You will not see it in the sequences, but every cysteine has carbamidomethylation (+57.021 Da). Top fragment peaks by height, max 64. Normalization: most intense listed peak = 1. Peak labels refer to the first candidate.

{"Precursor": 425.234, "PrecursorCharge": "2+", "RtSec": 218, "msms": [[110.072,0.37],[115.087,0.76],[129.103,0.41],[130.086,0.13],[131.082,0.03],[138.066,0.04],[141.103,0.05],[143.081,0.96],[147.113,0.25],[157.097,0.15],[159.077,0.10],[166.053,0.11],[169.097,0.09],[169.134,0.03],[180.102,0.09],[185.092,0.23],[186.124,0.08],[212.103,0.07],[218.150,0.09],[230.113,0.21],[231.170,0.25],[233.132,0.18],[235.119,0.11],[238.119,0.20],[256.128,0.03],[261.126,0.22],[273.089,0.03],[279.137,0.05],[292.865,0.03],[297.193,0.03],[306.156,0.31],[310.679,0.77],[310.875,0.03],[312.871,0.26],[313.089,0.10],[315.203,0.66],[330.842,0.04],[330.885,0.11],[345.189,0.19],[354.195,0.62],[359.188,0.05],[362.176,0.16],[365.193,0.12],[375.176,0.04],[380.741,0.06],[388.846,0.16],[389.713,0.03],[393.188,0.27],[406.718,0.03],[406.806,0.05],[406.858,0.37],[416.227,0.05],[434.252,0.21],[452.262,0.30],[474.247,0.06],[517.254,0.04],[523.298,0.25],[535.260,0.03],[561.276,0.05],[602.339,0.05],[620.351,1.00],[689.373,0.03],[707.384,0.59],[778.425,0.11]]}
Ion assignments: y1+ at 147.113; y2+ at 218.150; y3+ at 315.203; y4+ at 452.262; y5+ at 523.298; y6+ at 620.351; y6++ at 310.679; y7+ at 707.384; y7++ at 354.195; y8+ at 778.425; y8++ at 389.713; b2+ at 143.081; b3+ at 230.113; b6+ at 535.260; y1-H2O+ at 129.103; y1-NH3+ at 130.086; y3-H2O+ at 297.193; y4-H2O+ at 434.252; y7-H2O+ at 689.373; y7-H2O++ at 345.189; b3-H2O+ at 212.103; b6-H2O+ at 517.254; a2+ at 115.087; parent-H2O++ at 416.227; int. AS-CO at 131.082; int. PA-CO at 141.103; int. SP-CO at 157.097; int. AS at 159.077; int. PA at 169.097; int. SP at 185.092; int. HP at 235.119; int. ASP-H2O at 238.119; int. ASP at 256.128; int. PAH at 306.156; int. SPAH at 393.188; int. PAHPA at 474.247; immonium H at 110.072
First choice: AASPAHPAK (very high)
Modified residues: none; Chemical formula: C37H60N12O11; Bond coverage: 8 of 8; Protein's organism: Homo sapiens; Measured neutral mass: 848.453 Da; Order not fixed by the main ion series: none

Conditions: The sample was obtained from Homo sapiens. Sample conditions: strain: SUP-B15; material: cells; extract: HLA class I bound peptides (immunoprecipitation); method: Q Exactive. The fragments were produced by HCD.